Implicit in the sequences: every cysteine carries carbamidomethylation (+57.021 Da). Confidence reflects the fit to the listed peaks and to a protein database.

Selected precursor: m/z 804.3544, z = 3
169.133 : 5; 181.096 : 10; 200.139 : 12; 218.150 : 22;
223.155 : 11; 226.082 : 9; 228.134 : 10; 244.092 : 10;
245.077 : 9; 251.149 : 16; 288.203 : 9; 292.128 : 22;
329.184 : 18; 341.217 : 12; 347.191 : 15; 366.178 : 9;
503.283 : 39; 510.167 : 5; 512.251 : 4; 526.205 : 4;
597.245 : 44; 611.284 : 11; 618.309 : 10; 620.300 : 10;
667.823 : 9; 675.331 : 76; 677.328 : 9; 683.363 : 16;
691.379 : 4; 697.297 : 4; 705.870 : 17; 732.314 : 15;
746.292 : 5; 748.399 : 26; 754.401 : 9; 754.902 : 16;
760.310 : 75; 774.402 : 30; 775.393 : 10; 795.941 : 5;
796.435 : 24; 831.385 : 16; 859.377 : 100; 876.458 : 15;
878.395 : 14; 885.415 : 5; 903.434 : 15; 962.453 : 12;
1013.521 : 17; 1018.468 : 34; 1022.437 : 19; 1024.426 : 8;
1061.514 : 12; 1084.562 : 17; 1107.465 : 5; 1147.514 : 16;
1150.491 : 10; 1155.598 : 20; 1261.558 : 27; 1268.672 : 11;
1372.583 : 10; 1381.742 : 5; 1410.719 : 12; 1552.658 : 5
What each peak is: y2-H2O at 200.139 | y2 at 218.150 | a2 at 223.155 | internal NE-H2O at 226.082 | internal NE at 244.092 | internal ED at 245.077 | b2 at 251.149 | internal YQ at 292.128 | y3-H2O at 329.184 | y3 at 347.191 | b3 at 366.178 | y5 at 503.283 | internal DCAY at 510.167 | b4 at 526.205 | b5 at 597.245 | y6 at 618.309 | y7 at 675.331 | b11++ at 697.297 | a6 at 732.314 | b12-NH3++ at 746.292 | b6 at 760.310 | y8 at 774.402 | a7 at 831.385 | b7 at 859.377 | y9 at 903.434 | y10 at 1018.468 | b8 at 1022.437 | b18-NH3++ at 1024.426 | y11 at 1147.514 | b9 at 1150.491 | y12 at 1261.558 | y13-NH3 at 1372.583 | y14 at 1552.658
Possible identities: {"HIDCAYVYQNEDEVGDGVEAK": "99%"}
Chemical formula: C102H151N27O39S; Theoretical neutral mass: 2410.0383 Da; Matched intensity: 66%; Bond coverage: 17 of 20; Order not fixed by the main ion series: H1-I2, G17-V18, A20-K21

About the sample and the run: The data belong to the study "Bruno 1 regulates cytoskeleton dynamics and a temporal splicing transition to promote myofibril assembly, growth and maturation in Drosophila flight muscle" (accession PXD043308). The specimen is from Drosophila melanogaster. Conditions of this sample: material: flight muscle. The protein sample was treated with trypsin for digestion. Run on Q Exactive HF, fragmented with HCD.